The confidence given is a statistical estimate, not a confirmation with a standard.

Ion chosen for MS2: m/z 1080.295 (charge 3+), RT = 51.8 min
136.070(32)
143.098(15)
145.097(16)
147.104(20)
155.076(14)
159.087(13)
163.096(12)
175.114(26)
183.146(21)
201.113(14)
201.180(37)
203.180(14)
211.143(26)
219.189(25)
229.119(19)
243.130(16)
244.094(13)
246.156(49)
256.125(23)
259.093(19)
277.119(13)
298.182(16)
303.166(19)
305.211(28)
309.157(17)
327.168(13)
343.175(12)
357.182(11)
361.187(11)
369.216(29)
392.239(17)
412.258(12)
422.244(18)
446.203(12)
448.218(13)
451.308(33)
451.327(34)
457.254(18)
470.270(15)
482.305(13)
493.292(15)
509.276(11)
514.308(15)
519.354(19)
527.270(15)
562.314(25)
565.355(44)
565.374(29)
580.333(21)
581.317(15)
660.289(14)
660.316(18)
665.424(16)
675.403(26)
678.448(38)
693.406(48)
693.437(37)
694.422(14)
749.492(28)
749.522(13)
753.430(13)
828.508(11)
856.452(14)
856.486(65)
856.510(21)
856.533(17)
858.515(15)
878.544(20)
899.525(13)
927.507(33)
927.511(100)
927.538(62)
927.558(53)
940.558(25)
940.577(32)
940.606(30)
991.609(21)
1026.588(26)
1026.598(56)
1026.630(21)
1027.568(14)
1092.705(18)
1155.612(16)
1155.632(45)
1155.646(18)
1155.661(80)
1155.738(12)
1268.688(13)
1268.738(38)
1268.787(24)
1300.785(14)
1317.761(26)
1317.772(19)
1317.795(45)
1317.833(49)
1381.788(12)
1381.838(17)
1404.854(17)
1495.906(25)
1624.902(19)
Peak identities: 565.36 is y(2) +NK[+304.2054], 678.45 is y(3) +L, 749.49 is y(4) +A, 991.61 is y(6) +LE, 1317.77 is y(10), 392.24 is b(1) +[+304.2054]-S, 493.29 is b(2) +T, 580.33 is b(3) +S, 693.41 is b(4) +L, 856.49 is b(5) +Y, 927.51 is b(6) +A, 1026.59 is b(7) +V, 1155.61 is b(8) +E, 1268.69 is b(9) +L, 1381.79 is b(10) +I, 1624.90 is b(12) +NE, 562.31 is b(3)-H2O, 675.40 is b(4)-H2O, 327.17 is internal PGAT, 305.21 is intact tag
Candidate: [+304.2054]-STSLYAVELINEPLSPGATLEALNK[+304.2054]
Posterior probability: 99%
Modified residues: an iTRAQ 8-plex tag on the N-terminus and an iTRAQ 8-plex tag on K25
Elemental formula: C131[13C]14H240N34[15N]2O46
Calculated monoisotopic mass: 3237.7958 Da
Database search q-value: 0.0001
Measured neutral mass: 3237.863 Da
Order taken from the database: N11-E12, P13-S15, P16-T19, L20-E21, N24-K25

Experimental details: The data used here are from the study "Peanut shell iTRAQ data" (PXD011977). Taxonomy: Arachis hypogaea. Conditions of this sample: run type: fraction series; material: shell; extract: high-pH reversed-phase peptide fraction; itraq channels: mixed treatment conditions. Digestion enzyme: trypsin. The mass spectrometer used for acquisition was TripleTOF 5600.